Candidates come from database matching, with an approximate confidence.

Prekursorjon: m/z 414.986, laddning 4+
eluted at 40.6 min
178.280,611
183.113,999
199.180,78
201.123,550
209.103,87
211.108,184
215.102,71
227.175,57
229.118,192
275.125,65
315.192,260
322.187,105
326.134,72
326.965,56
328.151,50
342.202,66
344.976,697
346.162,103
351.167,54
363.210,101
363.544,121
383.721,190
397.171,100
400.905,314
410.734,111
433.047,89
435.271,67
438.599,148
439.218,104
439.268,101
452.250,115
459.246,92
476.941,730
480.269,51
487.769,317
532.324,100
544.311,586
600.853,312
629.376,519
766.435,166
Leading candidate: EVDLIIAHHPPIFR
Certainty: 99%
Modified residues: none; Molecular formula: C78H121N21O19; Matched intensity: 67%; Bond coverage: 11 of 13; From protein: GTP cyclohydrolase 1 type 2 homolog (yqfO, P54472); Position in protein: 61-74; Organism: Bacillus subtilis; Neutral mass: 1655.915 Da
Marked peaks: 199.180 is int(LI-CO); 201.123 is a2; 209.103 is int(AH); 211.108 is b2-H2O; 215.102 is int(VD); 227.175 is int(LI); 229.118 is b2; 275.125 is int(HH); 315.192 is y5²⁺; 322.187 is y2; 326.134 is b3-H2O; 342.202 is int(DLI); 346.162 is int(AHH); 363.210 is y9³⁺; 363.544 is y9³⁺ M+1; 383.721 is y6²⁺; 400.905 is y10³⁺; 435.271 is y3; 438.599 is y11³⁺; 439.218 is b4-H2O; 452.250 is y7²⁺; 459.246 is int(IAHH); 476.941 is y12³⁺; 487.769 is y8²⁺; 532.324 is y4; 544.311 is y9²⁺; 600.853 is y10²⁺; 629.376 is y5; 766.435 is y6

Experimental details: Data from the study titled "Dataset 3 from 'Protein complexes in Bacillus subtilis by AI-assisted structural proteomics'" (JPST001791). The sample derives from Bacillus subtilis subsp. subtilis str. 168. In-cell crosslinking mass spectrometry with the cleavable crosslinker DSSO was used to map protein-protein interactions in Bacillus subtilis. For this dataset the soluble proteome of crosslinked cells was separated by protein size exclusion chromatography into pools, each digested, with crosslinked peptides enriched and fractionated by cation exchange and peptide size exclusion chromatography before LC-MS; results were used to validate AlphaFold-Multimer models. Sample conditions: strain: 168; material: cells, soluble proteome; treatment: in-cell crosslinking with DSSO; extract: crosslinked peptides enriched by cation exchange and size exclusion chromatography. The sample was digested using trypsin. Data acquired on Orbitrap Fusion Lumos.